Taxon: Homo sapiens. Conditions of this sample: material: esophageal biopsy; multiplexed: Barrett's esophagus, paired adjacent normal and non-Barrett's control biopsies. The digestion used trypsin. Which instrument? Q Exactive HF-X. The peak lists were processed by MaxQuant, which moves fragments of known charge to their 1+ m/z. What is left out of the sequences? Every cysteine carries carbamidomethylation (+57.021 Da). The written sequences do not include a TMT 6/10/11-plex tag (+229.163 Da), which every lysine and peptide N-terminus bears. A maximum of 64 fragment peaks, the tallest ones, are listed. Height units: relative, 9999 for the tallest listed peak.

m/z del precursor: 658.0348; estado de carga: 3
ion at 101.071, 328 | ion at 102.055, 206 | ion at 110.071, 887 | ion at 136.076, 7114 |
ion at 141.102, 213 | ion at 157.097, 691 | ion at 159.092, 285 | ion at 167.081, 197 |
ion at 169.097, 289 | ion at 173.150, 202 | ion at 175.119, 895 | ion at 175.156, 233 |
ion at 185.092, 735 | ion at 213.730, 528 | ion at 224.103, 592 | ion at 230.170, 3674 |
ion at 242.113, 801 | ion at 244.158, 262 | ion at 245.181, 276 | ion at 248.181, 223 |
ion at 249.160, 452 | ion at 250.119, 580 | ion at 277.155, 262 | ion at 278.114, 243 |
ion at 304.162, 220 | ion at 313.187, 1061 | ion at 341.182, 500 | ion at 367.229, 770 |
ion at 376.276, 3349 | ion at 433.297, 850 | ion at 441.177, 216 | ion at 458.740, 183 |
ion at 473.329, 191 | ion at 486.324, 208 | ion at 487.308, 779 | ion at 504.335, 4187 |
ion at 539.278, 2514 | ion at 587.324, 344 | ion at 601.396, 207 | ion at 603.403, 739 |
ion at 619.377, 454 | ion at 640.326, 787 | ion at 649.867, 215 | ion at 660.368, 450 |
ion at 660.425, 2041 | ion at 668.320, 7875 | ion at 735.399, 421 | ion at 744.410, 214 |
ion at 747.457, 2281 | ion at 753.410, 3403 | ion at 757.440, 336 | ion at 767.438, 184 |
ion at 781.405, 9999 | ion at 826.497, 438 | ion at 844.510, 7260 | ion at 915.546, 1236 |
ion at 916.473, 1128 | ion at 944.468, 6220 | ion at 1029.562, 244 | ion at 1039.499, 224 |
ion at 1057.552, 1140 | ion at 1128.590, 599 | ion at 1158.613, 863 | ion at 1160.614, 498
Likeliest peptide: HGDEIYIAPSGVQK
Match probability: 99%
Modified residues: only the fixed ones
Formula: C83[13C]8H144N20[15N]2O26
Calculated mass: 1971.0831 Da
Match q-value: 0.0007
From protein: Methylthioribulose-1-phosphate dehydratase (APIP, Q96GX9)
Ion assignments:
781.405 → b5
668.320 → b4
844.510 → y6
136.076 → imm(Y)
944.468 → b6
504.335 → y2
230.170 → whole tag
753.410 → a5
376.276 → y1
539.278 → b3
747.457 → y5
660.425 → y4
915.546 → y7
1057.552 → b7
916.473 → a6
110.071 → imm(H)
242.113 → int(PSG)
640.326 → a4
487.308 → y2-NH3
367.229 → b1
603.403 → y3
185.092 → int(PS)
157.097 → int(GV)
1128.590 → b8
224.103 → int(PSG-H2O)
341.182 → int(PSGV)
249.160 → int(IY-CO)
826.497 → y6-H2O
101.071 → imm(Q)
169.097 → int(AP)
244.158 → y2-NH3++
277.155 → int(IY)
1029.562 → a7
141.102 → int(AP-CO)
486.324 → y2-H2O
102.055 → imm(E)
167.081 → int(PS-H2O)